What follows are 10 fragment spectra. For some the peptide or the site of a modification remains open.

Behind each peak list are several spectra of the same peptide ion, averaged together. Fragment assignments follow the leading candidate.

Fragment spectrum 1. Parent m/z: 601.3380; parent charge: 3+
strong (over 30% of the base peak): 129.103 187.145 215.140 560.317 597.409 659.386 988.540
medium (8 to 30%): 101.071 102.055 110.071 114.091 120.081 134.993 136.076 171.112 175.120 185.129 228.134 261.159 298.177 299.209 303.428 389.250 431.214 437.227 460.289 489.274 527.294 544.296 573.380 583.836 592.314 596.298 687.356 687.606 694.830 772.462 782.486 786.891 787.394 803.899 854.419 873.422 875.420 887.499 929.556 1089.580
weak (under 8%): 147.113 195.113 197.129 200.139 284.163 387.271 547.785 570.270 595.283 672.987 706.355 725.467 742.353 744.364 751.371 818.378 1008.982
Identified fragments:
101.07: Q immonium
102.06: E immonium
120.08: F immonium
175.12: y1
298.18: b5-17^2+
299.21: y5^2+
387.27: y3
437.23: b7^2+
597.41: y5
725.47: y6
782.49: y7
929.56: y8
Matches:
1) IKQLENM[Oxidation]FGQPLLVR (0.90)

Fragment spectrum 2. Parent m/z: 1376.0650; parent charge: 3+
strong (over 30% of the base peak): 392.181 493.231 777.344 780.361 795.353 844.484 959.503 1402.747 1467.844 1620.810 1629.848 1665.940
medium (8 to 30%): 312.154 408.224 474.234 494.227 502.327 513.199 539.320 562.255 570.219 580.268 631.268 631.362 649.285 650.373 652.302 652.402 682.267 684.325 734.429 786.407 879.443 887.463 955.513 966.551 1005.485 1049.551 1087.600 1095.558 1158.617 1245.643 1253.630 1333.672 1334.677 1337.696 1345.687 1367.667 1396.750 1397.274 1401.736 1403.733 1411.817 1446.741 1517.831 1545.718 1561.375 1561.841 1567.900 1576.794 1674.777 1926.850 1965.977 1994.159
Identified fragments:
392.18: b3
493.23: b4
494.23: b4 isotope
502.33: y4
539.32: PLSQI internal
562.26: b5-18
580.27: b5
631.36: y5
649.29: b6-18
652.40: PLSQIL internal
734.43: y13^2+
777.34: b7-18
795.35: b7
844.48: y7
959.50: y8
1005.49: b9
1087.60: y9
1333.67: b12
1334.68: b12 isotope
1397.27: y26^2+
1446.74: b13
1467.84: y13
1517.83: y28^2+
1561.38: y29^2+
1665.94: y15
1994.16: y19
Matches:
1) IYDTSSQPLSQILSQVQ[Deamidated]QDGASIVVGPLLKN[Deamidated]NVEELLK (0.30)
2) IYDTSSQPLSQILSQ[Deamidated]VQQDGASIVVGPLLKN[Deamidated]NVEELLK (0.25)
3) IYDTSSQPLSQILSQVQQ[Deamidated]DGASIVVGPLLKN[Deamidated]NVEELLK (0.20)

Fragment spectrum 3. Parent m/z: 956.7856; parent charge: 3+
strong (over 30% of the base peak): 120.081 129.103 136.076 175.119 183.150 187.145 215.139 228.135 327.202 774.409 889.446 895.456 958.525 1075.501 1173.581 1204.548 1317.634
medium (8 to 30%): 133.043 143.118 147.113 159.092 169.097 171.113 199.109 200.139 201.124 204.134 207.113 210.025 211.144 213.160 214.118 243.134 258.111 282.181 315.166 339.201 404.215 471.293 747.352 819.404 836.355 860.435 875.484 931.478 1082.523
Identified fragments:
129.10: y1-18
133.04: C(cam) immonium
147.11: y1
201.12: b2
204.13: y2
315.17: y3-18
404.22: y4
747.35: y7
774.41: b7
860.44: y8
931.48: y9
1173.58: y12
Matches:
1) ISMISELASASGIAGM[Oxidation]C[Carbamidomethyl]GGQALDLDAEGK (0.85)

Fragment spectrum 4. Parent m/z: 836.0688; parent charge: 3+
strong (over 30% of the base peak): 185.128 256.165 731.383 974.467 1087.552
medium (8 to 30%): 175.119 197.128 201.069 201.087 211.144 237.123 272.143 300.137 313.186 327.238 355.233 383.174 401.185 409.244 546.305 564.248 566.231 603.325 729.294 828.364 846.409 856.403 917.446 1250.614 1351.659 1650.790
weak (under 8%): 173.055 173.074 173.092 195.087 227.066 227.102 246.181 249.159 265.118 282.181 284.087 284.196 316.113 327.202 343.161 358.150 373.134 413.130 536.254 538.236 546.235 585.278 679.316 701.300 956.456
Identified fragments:
173.06: DG internal
173.07: PC-28 internal
173.09: AE-28 internal
185.13: b2
195.09: GH internal
201.07: PC internal
201.09: AE internal
227.10: EP internal
237.12: TY-28 internal
246.18: y2
256.17: b3
265.12: TY internal
300.14: PCV internal
313.19: AAVA internal
316.11: AED internal
327.24: a4
355.23: b4
358.15: GHY internal
373.13: AEDG internal
401.19: PCVT internal
409.24: y3
546.31: y4
564.25: PCVTY internal
603.33: y5
731.38: y7
846.41: y8
856.40: b9
917.45: y9
956.46: y10-18
974.47: y10
1087.55: y11
1250.61: y12
1351.66: y13
1650.79: y16
Matches:
1) IAAVAEDGEPCVTYIGADGAGHYVK (0.99)

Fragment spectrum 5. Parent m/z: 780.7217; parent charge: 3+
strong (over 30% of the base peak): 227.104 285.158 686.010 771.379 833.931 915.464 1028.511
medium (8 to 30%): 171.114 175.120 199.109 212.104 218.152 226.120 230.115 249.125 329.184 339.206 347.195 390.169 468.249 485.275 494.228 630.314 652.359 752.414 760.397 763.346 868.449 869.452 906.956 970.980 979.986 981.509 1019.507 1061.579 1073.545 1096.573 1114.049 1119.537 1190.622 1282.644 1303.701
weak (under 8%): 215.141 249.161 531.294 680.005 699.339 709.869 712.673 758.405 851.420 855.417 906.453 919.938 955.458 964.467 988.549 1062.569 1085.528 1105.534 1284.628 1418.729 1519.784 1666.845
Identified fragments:
171.11: b2
199.11: PE-28 internal
212.10: NP internal
218.15: y2
227.10: PE internal
249.13: FT internal
285.16: b3
329.18: y3-18
347.20: y3
390.17: PEY internal
494.23: b5-17
531.29: y9^2+
630.31: y6
652.36: y11^2+
686.01: y17^3+
709.87: y12^2+
758.41: y7
760.40: y13^2+
833.93: y14^2+
906.45: y15-18^2+
906.96: y15-17^2+
915.46: y15^2+
970.98: y16-18^2+
979.99: y16^2+
1019.51: y17-18^2+
1028.51: y17^2+
1061.58: y9
1062.57: y9 isotope
1085.53: y18^2+
1105.53: y19-17^2+
1114.05: y19^2+
1190.62: y10
1303.70: y11
1418.73: y12
1519.78: y13
1666.85: y14
Matches:
1) IGNPEYFTDIEFRKPADEAK (0.99)

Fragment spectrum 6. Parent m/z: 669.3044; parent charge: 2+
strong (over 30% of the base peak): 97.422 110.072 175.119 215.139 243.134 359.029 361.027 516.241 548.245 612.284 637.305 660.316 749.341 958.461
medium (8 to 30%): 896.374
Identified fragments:
110.07: H immonium
175.12: y1
215.14: a2
243.13: b2
516.24: y10-64^2+
548.25: y10^2+
612.28: y6
637.31: prec-64^2+
749.34: y7
896.37: y8
Matches:
1) IEAQM[Oxidation]HGGGHER (0.90)

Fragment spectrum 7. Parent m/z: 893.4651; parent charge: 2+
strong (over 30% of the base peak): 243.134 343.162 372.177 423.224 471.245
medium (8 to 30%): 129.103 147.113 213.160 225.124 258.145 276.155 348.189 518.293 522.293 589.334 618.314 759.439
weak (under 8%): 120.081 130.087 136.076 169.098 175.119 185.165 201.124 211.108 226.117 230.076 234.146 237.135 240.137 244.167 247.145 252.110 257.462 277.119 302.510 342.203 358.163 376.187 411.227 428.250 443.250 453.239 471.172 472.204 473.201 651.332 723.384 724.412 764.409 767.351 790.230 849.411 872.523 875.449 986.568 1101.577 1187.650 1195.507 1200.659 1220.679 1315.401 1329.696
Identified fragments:
129.10: y1-18
130.09: y1-17
147.11: y1
201.12: a2
211.11: b2-18
234.15: y2
348.19: y3
428.25: y9-17^2+
518.29: y5
589.33: y6
759.44: y8
872.52: y9
986.57: y10
1101.58: y11
1200.66: y12
1329.70: y13
Matches:
1) IN[Deamidated]DIEVN[Deamidated]NLGIAGINSK (0.95)

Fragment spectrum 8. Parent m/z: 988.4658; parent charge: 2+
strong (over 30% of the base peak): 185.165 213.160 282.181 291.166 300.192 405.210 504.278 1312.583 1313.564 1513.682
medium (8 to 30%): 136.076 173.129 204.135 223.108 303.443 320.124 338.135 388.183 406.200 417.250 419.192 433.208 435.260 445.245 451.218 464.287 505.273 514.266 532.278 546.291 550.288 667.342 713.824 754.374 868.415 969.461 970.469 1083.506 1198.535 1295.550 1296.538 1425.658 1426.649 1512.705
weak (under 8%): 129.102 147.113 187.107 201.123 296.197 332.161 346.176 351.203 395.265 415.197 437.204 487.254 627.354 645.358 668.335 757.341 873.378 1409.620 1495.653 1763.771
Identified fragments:
129.10: y1-18
136.08: Y immonium
147.11: y1
173.13: SI-28 internal
185.17: a2
187.11: y2-17
201.12: SI internal
204.14: y2
213.16: b2
282.18: b3-18
291.17: y3
300.19: b3
320.12: SYS-18 internal
338.14: SYS internal
388.18: y4-17
405.21: y4
437.20: VSYS internal
445.25: b4-18
451.22: SYSI internal
487.25: y5-17
504.28: y5
505.27: y5 isotope
532.28: b5-18
550.29: b5
645.36: b6-18
667.34: y6
668.34: y6 isotope
713.82: y13^2+
754.37: y7
757.34: y14^2+
868.42: y8
873.38: y16-18^2+
969.46: y9
970.47: y9 isotope
1083.51: y10
1198.54: y11
1295.55: y12-18
1296.54: y12-17
1313.56: y12
1409.62: y13-17
1426.65: y13
1513.68: y14
1763.77: y16
Matches:
1) IVSYSIN[Deamidated]DNTNSYVNSGK (0.98)

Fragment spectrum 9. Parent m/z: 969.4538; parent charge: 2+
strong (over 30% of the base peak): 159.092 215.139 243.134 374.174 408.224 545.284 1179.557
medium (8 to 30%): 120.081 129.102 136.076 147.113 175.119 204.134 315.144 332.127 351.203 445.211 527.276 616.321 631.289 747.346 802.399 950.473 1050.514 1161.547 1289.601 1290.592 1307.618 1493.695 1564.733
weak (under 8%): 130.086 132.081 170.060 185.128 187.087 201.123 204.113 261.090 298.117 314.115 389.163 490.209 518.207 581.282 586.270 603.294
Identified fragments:
120.08: F immonium
129.10: y1-18
130.09: y1-17
147.11: y1
159.09: W immonium
204.13: y2
215.14: a2
243.13: b2
261.09: EM internal
314.12: EMA-18 internal
315.14: WQ internal
332.13: EMA internal
351.20: y3
374.17: b3
389.16: MAW internal
408.22: y4
445.21: b4
518.21: EMAW internal
545.28: y5
581.28: y10-18^2+
603.29: a5
616.32: y6
631.29: b5
747.35: y12^2+
802.40: y7
1050.51: y9
1161.55: y10-18
1179.56: y10
1289.60: y11-18
1290.59: y11-17
1307.62: y11
1493.70: y12
1564.73: y13
Matches:
1) IEMAWQETFWAHGFGK (0.99)

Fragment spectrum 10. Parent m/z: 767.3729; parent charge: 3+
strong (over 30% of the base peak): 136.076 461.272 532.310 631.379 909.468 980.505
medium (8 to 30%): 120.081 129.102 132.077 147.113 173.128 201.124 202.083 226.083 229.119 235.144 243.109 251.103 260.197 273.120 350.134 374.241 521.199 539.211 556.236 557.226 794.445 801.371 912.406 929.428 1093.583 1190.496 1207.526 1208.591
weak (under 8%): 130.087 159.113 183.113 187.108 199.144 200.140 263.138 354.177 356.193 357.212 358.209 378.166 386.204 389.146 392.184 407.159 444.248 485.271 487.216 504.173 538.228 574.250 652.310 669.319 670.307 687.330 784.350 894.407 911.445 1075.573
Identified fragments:
129.10: y1-18
130.09: y1-17
136.08: Y immonium
147.11: y1
173.13: a2
183.11: b2-18
201.12: b2
202.08: SN internal
229.12: DI internal
235.14: YV-28 internal
243.11: NQ internal
260.20: y2
263.14: YV internal
273.12: ASN internal
350.13: ADY internal
356.19: LNQ internal
357.21: y3-17
374.24: y3
378.17: DYV internal
386.20: ASNI internal
392.18: YDI internal
407.16: QYD internal
444.25: y4-17
461.27: y4
487.22: b5
521.20: NQYD internal
532.31: y5
556.24: b6-18
557.23: b6-17
574.25: b6
631.38: y6
669.32: b7-18
670.31: b7-17
687.33: b7
784.35: b8-17
794.45: y7
801.37: b8
909.47: y8
912.41: b9-17
929.43: b9
980.51: y9
1075.57: y10-18
1093.58: y10
1190.50: b11-17
1207.53: b11
Matches:
1) ISDNGSLNQYDIADYVASNIK (0.99)

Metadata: The sample comes from Escherichia coli. Fragmentation technique: HCD.